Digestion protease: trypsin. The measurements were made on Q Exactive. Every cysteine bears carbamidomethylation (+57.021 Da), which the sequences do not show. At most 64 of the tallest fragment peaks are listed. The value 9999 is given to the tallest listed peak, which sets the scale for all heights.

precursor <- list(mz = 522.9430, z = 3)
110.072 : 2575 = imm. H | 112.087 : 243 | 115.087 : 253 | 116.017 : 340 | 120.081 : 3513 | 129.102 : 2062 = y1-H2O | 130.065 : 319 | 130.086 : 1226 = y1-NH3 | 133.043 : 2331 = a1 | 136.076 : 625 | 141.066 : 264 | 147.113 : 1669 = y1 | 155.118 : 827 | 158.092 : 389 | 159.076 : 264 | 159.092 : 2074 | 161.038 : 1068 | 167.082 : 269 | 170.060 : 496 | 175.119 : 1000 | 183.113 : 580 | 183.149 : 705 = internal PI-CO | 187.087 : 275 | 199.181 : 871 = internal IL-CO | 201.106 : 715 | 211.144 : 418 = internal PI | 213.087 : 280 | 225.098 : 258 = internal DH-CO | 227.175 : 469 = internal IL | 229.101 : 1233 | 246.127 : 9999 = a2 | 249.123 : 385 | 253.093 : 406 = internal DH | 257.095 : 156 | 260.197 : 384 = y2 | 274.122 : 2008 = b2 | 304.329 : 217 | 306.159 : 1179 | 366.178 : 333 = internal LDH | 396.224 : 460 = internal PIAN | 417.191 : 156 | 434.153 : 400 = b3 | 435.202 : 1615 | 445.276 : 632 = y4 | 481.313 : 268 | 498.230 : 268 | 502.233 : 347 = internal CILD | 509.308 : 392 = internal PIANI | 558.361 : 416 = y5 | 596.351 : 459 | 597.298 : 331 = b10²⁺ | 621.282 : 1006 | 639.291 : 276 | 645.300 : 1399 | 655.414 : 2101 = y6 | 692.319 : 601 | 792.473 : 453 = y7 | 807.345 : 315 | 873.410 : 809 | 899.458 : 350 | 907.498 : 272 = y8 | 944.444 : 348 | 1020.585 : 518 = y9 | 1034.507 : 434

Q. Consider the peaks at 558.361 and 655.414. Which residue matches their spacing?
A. Gap: 97.053 | Match: proline (P) | Residue mass: 97.053

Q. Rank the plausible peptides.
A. CICILDHPIANIK [very strong, 99%]

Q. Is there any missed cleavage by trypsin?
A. No missed sites.

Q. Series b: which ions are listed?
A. b2, b3 and b10.

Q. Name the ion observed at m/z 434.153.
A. m/z 434.153 is labelled b3, which refers to the first 3 residues (CIC), charge 1+.